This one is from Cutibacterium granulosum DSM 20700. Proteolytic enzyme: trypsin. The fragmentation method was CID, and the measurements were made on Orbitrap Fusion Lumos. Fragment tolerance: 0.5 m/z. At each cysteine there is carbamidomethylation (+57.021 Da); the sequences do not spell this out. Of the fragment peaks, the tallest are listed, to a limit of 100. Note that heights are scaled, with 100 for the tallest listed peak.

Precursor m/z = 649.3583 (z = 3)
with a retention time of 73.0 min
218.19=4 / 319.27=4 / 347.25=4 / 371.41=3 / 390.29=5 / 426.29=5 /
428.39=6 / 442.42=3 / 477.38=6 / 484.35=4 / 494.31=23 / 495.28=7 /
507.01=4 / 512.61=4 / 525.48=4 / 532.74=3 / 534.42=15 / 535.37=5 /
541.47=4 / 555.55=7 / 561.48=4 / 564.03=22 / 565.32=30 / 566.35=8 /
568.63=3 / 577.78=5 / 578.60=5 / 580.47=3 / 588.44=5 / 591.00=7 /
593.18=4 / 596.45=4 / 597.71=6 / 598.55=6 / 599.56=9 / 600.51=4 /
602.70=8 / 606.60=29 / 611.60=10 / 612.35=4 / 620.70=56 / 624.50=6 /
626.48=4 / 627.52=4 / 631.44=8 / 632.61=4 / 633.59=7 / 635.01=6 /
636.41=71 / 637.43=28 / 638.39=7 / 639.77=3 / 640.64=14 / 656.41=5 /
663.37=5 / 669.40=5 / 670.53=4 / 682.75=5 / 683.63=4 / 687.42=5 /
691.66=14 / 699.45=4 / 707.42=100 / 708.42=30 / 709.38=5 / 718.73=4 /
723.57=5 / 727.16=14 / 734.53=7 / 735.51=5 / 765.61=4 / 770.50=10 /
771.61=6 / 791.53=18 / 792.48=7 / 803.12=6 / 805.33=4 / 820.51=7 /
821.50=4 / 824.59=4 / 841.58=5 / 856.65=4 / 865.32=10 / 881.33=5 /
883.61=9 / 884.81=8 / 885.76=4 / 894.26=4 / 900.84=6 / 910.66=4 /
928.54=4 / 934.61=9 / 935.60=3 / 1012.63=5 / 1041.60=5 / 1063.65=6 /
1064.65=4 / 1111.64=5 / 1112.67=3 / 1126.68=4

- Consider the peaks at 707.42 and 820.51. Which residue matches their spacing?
  Between the peaks lies a gap of 113.09, matching leucine or isoleucine (L/I), for which the residue mass is 113.08.

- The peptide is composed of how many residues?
  18 residues.

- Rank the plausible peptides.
  LKELSQAIENLAAAFEAK
Assignment confidence: 0.99

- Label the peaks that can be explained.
  218.19 is y2+ | 347.25 is y3+ | 484.35 is b4+ | 494.31 is y4+ | 495.28 is y4+ isotope | 564.03 is b10++ | 565.32 is y5+ | 566.35 is y5+ isotope | 611.60 is b11-H2O++ | 620.70 is b11++ | 636.41 is y6+ | 637.43 is y6+ isotope | 691.66 is b13++ | 699.45 is b6+ | 707.42 is y7+ | 708.42 is y7+ isotope | 727.16 is b14++ | 770.50 is b7+ | 771.61 is b7+ isotope | 791.53 is b15-H2O++ | 820.51 is y8+ | 821.50 is y8+ isotope | 865.32 is b16++ | 883.61 is b8+ | 934.61 is y9+ | 935.60 is y9+ isotope | 1012.63 is b9+ | 1063.65 is y10+ | 1064.65 is y10+ isotope | 1126.68 is b10+

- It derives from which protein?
  Aspartate ammonia-lyase (aspA, U1EXG3), residues 71 to 88.

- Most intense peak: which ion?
  m/z 707.42 is identified as y7+, representing the last 7 residues (AAAFEAK), charge 1+.

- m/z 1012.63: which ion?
  Ion: b9+. m/z: 1012.63. Corresponds to the first 9 residues (LKELSQAIE), charge 1+.